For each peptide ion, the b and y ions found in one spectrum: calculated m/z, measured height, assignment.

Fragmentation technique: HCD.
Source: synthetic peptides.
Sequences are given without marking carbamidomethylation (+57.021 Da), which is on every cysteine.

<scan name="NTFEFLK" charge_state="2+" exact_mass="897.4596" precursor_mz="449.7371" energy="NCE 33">
<mass>147.113 216.098 260.197 407.265 536.308 683.376 784.424</mass>
<int>100 22 54 66 73 56 17</int>
<assignment>"y1" "b2" "y2" "y3" "y4" "y5" "y6"</assignment>
</scan>

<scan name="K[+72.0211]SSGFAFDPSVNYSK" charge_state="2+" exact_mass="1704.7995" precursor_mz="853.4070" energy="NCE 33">
<mass>147.113 234.145 288.155 375.187 397.208 432.209 511.251 579.277 610.320 650.314 666.317 697.352 794.404 797.383 909.431 912.410 1056.500 1127.537 1274.605 1331.627 1418.659 1505.691</mass>
<int>6 14 20 14 11 4 30 3 8 3 1 5 100 2 18 2 17 18 5 7 11 5</int>
<assignment>"y1" "y2" "b2" "b3" "y3" "b4" "y4" "b5" "y5" "b6" "y12^2" "y6" "y7" "b7" "y8" "b8" "y9" "y10" "y11" "y12" "y13" "y14"</assignment>
</scan>

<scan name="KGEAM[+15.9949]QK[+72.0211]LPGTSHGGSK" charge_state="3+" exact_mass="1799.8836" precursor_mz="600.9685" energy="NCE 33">
<mass>147.113 348.188 365.678 414.204 431.210 485.247 572.279 661.297 673.326 730.348 827.401 861.413 974.498</mass>
<int>2 6 3 28 29 7 6 8 7 13 100 21 9</int>
<assignment>"y1" "y4" "y8^2" "y9^2" "b7^2" "y5" "y6" "b6" "y7" "y8" "y9" "b7" "b8"</assignment>
</scan>